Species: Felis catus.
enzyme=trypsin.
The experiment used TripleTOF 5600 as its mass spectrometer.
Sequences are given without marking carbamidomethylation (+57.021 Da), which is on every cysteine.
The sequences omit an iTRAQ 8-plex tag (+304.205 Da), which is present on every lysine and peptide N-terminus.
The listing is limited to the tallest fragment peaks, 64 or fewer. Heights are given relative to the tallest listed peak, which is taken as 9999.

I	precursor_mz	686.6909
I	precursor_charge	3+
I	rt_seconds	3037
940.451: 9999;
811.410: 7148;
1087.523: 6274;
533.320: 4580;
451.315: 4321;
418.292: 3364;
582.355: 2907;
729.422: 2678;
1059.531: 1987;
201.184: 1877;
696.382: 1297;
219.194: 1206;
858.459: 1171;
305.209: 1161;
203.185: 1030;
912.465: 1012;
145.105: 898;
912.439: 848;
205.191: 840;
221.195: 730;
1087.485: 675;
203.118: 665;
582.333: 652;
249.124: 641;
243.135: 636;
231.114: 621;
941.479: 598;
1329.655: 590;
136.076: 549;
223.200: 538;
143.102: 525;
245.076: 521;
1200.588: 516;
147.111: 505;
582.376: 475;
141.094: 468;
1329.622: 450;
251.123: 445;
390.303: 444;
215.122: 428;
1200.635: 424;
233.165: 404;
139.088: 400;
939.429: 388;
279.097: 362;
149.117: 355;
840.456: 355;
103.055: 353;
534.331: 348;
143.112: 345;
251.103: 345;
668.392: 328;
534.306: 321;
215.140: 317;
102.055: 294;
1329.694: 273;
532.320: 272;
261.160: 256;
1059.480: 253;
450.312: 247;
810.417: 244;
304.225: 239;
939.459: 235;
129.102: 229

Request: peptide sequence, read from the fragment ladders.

The precursor has m/z 686.6909 and charge 3+, which gives a neutral mass of 2057.051 Da.

y ladder, starting at 19.018 for water plus a proton, read from the C-terminus:
y1 451.315: +432.297 = K(+304.21)
y2 582.355: +131.040 = M
y3 729.422: +147.067 = F
y4 858.459: +129.037 = E
Spacing between the final y ion and MH+: 1199.60 = an unresolved gap

For the b series, read from the N-terminus and start from a proton (1.007):
b1 418.292: +417.285 = L/I with the terminal +304.21
b2 533.320: +115.028 = D
b3 696.382: +163.062 = Y
b4 811.410: +115.028 = D
b5 940.451: +129.041 = E
b6 1087.523: +147.072 = F
b7 1200.588: +113.065 = L/I

The spectrum matches IDYDEFLEFMK, whose calculated mass is 2057.064 Da. The masses do not tell L from I, so that choice is not read from the ladders.

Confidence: 99%
Peak annotations: y1 +K at 451.315, y2 +M at 582.355, y3 +F at 729.422, y4 +E at 858.459, b1 +I at 418.292, b2 +D at 533.320, b3 +Y at 696.382, b4 +D at 811.410, b5 +E at 940.451, b6 +F at 1087.523, b7 +L at 1200.588, b8 +E at 1329.655, y4-H2O at 840.456, a1 at 390.303, a3 at 668.392, int. FL-CO at 233.165, int. DE at 245.076, int. DY-CO at 251.103, int. FL at 261.160, int. DY at 279.097, imm. E at 102.055, imm. Y at 136.076, intact tag at 305.209